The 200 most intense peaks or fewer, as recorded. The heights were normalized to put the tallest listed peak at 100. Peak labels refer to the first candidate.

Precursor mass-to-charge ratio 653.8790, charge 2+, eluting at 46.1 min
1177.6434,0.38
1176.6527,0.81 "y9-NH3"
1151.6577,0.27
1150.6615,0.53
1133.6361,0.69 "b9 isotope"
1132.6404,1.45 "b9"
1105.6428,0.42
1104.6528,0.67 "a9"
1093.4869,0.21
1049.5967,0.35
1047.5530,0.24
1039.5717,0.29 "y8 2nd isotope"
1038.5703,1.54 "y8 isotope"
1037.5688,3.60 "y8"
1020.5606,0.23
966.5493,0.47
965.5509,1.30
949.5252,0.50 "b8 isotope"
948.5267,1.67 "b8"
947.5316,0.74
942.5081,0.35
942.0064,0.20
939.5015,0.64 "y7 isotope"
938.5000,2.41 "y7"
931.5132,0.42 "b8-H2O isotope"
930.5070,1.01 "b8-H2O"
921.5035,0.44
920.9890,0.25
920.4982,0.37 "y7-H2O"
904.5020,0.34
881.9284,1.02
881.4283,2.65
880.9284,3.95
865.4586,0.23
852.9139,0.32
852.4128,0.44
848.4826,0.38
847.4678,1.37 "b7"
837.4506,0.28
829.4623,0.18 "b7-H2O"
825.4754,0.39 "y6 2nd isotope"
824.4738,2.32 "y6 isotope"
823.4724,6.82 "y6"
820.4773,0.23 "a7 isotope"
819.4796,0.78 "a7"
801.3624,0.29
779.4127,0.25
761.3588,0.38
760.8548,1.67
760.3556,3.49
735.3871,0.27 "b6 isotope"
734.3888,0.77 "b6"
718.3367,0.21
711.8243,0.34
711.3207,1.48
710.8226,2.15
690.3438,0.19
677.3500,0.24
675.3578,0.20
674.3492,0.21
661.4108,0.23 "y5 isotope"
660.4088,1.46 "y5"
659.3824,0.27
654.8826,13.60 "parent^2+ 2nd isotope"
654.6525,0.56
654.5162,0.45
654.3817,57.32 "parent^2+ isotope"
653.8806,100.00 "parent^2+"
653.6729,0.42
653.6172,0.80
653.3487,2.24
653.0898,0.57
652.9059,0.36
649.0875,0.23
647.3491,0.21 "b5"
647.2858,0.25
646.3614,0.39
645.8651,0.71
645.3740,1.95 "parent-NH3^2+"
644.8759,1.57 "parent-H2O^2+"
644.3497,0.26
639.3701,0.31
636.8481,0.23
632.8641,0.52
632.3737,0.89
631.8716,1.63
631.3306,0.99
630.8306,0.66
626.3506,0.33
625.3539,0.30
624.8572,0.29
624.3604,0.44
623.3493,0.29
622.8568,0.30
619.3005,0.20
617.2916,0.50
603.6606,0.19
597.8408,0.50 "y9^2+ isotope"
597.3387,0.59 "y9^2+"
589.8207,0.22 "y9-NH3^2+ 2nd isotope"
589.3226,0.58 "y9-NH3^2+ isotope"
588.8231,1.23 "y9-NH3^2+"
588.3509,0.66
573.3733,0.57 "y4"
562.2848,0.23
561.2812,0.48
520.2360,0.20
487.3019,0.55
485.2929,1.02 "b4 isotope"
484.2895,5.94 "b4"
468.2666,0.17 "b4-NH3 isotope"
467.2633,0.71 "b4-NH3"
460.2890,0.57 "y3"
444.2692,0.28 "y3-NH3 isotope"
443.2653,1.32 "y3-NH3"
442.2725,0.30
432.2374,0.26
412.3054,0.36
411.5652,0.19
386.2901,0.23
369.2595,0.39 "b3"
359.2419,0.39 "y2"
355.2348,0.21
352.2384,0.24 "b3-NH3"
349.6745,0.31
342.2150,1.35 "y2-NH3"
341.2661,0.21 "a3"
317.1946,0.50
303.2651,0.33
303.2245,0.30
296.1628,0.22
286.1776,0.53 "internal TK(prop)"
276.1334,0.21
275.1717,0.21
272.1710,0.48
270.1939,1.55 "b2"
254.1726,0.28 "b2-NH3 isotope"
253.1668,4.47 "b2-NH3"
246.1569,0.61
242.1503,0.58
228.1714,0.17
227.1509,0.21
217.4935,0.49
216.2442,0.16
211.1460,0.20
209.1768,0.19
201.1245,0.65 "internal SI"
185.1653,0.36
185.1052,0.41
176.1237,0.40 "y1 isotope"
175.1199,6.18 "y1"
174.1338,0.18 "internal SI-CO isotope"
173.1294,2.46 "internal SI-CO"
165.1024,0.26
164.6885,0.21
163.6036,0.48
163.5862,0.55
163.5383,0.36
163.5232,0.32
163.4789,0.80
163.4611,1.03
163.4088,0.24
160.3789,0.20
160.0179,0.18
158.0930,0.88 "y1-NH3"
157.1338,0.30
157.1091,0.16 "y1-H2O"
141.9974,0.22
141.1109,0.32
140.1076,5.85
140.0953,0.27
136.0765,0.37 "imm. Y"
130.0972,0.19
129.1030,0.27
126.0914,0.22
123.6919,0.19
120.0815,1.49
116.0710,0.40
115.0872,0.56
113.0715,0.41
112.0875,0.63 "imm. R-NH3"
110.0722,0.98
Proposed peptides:
- IRVDYSITK(prop)R, probability 0.90
Mods: propionylation on K9; Elemental formula: C58H99N17O17; Error: +2.3 ppm; Intensity explained: 78%; Backbone bonds with an ion: 9 of 9; Protein match: Transformer-2 protein homolog alpha (TRA2A, Q13595); Position in protein: 190-199; Residues the ladder does not order: none

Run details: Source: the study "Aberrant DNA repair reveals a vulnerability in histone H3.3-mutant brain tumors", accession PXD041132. Taxonomy: Homo sapiens. The sample: strain: U2OS; material: cells (histone gel bands from total extract). Proteolysis: trypsin. Mass spectrometer Q Exactive HF, fragmentation HCD.